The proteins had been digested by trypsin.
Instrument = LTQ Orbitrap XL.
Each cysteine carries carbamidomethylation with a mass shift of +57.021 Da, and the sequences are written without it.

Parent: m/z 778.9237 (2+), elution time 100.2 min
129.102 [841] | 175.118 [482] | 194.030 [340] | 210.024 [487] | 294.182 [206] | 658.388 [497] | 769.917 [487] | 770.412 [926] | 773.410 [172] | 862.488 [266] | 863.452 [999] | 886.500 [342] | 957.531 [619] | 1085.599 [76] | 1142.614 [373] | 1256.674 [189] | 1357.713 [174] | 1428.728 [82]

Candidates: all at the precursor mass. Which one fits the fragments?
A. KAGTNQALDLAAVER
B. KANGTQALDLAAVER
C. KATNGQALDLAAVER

The answer is KATNGQALDLAAVER, option C.

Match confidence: firm
Fragment annotation: 175.118 [y1]; 658.388 [y6]; 769.917 [p-H2O(2+)]; 770.412 [p-NH3(2+)]; 773.410 [y7]; 886.500 [y8]; 957.531 [y9]; 1085.599 [y10]; 1142.614 [y11]; 1256.674 [y12]; 1357.713 [y13]; 1428.728 [y14]